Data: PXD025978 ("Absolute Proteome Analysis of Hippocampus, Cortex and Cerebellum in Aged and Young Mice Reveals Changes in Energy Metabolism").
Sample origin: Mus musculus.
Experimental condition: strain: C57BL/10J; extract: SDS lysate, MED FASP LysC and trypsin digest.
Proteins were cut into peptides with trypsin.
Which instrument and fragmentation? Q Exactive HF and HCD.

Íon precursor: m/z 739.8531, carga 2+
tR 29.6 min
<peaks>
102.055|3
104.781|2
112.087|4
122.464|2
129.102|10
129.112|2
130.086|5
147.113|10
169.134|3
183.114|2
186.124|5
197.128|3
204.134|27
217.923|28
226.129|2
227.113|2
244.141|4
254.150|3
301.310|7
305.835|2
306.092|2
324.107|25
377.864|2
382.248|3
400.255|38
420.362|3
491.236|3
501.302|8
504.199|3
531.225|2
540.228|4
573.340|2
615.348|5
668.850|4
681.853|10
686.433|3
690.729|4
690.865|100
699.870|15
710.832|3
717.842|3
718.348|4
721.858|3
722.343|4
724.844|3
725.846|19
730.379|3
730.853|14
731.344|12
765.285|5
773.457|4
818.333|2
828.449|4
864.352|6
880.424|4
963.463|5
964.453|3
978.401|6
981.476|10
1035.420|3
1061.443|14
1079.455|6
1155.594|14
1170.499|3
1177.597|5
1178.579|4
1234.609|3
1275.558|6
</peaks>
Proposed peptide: RS[Phospho]PTENVNTPVGK
Estimated confidence: good
PTMs: phosphorylation on S2 | Calculated mass: 1477.6926 Da | Backbone bonds with an ion: 8 of 12 | Source protein: MAP kinase-activating death domain protein (Madd, Q80U28) | Taxon: Mus musculus | Neutral mass: 1477.692 Da | Stretches of unproven order: R1-S2, P3-E5, P10-V11
Peak annotations:
147.113 → y1
204.134 → y2
400.255 → y4
501.302 → y5
615.348 → y6
828.449 → y8
1155.594 → y11
324.107 → b2
765.285 → b6
864.352 → b7
978.401 → b8
1079.455 → b9
540.228 → b9++
1275.558 → b11
129.102 → y1-H2O
130.086 → y1-NH3
186.124 → y2-H2O
226.129 → b2-H3PO4
306.092 → b2-H2O
504.199 → b4-H2O
880.424 → b8-H3PO4
981.476 → b9-H3PO4
1061.443 → b9-H2O
491.236 → b9-H3PO4++
531.225 → b9-H2O++
1177.597 → b11-H3PO4
1234.609 → b12-H3PO4
129.112 → a1
690.865 → p-H3PO4++
730.853 → p-H2O++
731.344 → p-NH3++
169.134 → internal PV-CO
197.128 → internal PV
254.150 → internal PVG
102.055 → imm. E
112.087 → imm. R-NH3